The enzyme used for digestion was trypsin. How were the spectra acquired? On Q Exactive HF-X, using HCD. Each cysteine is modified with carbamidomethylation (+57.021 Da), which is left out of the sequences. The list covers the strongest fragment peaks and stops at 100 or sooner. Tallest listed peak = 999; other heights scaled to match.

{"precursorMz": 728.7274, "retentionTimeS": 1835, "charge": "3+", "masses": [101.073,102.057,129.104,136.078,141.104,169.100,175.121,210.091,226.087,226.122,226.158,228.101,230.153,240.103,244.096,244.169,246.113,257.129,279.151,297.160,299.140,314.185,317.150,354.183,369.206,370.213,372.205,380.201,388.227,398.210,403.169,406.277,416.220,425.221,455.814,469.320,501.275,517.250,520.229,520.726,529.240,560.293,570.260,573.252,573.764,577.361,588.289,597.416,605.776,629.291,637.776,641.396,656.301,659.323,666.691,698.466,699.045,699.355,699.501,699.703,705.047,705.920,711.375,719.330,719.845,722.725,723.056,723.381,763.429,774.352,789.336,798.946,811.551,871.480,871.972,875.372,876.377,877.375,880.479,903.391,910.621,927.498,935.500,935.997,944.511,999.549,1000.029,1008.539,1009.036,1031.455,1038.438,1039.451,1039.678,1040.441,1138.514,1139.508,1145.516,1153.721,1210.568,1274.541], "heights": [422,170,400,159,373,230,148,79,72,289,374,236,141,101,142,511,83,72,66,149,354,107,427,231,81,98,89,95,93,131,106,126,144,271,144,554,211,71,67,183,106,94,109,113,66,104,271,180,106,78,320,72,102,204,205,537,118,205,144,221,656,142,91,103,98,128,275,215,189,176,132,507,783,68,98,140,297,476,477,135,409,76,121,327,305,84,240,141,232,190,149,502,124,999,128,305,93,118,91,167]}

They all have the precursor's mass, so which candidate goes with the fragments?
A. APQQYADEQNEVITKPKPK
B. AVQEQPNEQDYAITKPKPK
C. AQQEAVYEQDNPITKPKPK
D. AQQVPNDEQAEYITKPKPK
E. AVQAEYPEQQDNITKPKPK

A

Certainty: secure
Identified fragments:
mz,ion
811.551,y7
705.047,y18^3
469.320,y4
698.466,y6
244.169,y2
798.946,y14^2
880.479,y15^2
101.073,imm(Q)
910.621,y8
129.104,y1-H2O
226.158,y2-H2O
141.104,a2
935.997,y16-NH3^2
944.511,y16^2
723.056,p-NH3^3
588.289,b5
425.221,b4
1000.029,y17-NH3^2
1009.036,y17^2 M+1
354.183,internal PQQ
169.100,b2
659.323,b6
1031.455,b9
763.429,y13^2
597.416,y5
774.352,b7
102.057,imm(E)
1274.541,b11
136.078,imm(Y)
297.160,b3
455.814,y8^2
1008.539,y17^2
903.391,b8
722.725,p-H2O^3
406.277,y7^2
935.500,y16-H2O^2
1153.721,y10
577.361,y10^2
871.972,y15-NH3^2
560.293,a5
517.250,internal PQQY
279.151,b3-H2O